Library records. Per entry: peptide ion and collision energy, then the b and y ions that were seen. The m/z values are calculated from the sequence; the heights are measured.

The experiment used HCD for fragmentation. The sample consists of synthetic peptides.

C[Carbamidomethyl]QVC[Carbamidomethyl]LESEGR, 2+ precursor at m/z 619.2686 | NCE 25
175.119 2 = y1
232.140 12 = y2
289.096 77 = b2
361.183 3 = y3
388.165 39 = b3
425.690 5 = y7^2
448.215 24 = y4
475.224 1 = y8^2
539.253 3 = y9^2
548.196 10 = b4
577.258 30 = y5
661.280 6 = b5
690.342 27 = y6
790.322 5 = b6
850.372 100 = y7
949.441 100 = y8
1077.499 1 = y9

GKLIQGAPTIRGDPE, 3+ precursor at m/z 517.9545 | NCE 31
148.060 22 = y1
186.124 23 = b2
245.113 76 = y2
270.679 4 = b5^2
299.208 9 = b3
334.708 9 = b7^2
360.140 2 = y3
412.292 13 = b4
442.727 100 = y8^2
478.246 1 = y9^2
540.350 19 = b5
568.351 6 = b11^2
573.263 10 = y5
596.862 2 = b12^2
597.372 36 = b6
654.375 73 = b13^2
668.409 34 = b7
686.347 19 = y6
702.902 7 = b14^2
787.394 26 = y7
884.447 88 = y8
1012.506 3 = y10

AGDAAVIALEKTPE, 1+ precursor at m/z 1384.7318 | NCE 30
244.093 5 = b3
245.113 14 = y2
315.130 8 = b4
346.161 6 = y3
386.167 34 = b5
474.256 12 = y4
485.235 67 = b6
598.320 48 = b7
603.298 4 = y5
669.357 68 = b8
716.383 5 = y6
782.441 28 = b9
787.420 5 = y7
900.504 3 = y8
911.483 22 = b10
1039.578 7 = b11
1140.626 100 = b12

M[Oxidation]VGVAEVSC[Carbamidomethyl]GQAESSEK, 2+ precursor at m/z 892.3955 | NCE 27
247.111 45 = b2
304.133 30 = b3
363.187 5 = y3
403.201 37 = b4
450.219 19 = y4
474.238 28 = b5
579.262 9 = y5
603.281 26 = b6
650.299 15 = y6
691.299 7 = y13^2
702.349 23 = b7
769.344 6 = y15^2
835.379 17 = y8
995.410 32 = y9
1082.442 100 = y10
1181.510 68 = y11
1310.553 65 = y12
1381.590 93 = y13
1480.658 8 = y14
1537.680 31 = y15